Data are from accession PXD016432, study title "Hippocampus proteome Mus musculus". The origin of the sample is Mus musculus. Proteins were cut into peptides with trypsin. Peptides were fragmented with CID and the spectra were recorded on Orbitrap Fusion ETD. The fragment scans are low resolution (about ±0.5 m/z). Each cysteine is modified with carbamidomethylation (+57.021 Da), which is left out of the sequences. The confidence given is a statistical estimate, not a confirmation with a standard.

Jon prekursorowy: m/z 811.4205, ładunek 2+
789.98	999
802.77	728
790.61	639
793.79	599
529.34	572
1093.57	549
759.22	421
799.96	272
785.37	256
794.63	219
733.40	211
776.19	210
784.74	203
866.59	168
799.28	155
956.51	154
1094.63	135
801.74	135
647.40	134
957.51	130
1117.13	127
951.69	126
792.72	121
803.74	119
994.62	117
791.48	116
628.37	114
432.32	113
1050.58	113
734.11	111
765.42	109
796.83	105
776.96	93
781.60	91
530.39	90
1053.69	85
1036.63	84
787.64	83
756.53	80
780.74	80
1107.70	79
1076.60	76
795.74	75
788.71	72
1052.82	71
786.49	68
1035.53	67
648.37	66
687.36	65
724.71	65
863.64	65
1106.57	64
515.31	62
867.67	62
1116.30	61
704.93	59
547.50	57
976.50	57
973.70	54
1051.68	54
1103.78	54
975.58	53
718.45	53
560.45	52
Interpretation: [Carbamyl]-IGSLDNITHVPGGGNK - strong, 85%; alternatively anything else - very weak, 15%
PTMs: carbamylation on the N-terminus | Elemental formula: C68H112N22O24 | Calculated monoisotopic mass: 1620.8220 Da | Precursor mass error: +2.8 ppm | Intensity explained: 29% | Bonds covered: 7 of 15 | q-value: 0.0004 | Species: Mus musculus
Interpreted peaks:
802.77: precursor-H2O(2+)
529.34: y6 or b5
1093.57: y11
733.40: y15(2+)
866.59: y9
1094.63: y11 iso1
994.62: b9
628.37: y7
432.32: y5
765.42: y8
756.53: b7
867.67: y9 iso1
704.93: y14(2+)
976.50: b9-H2O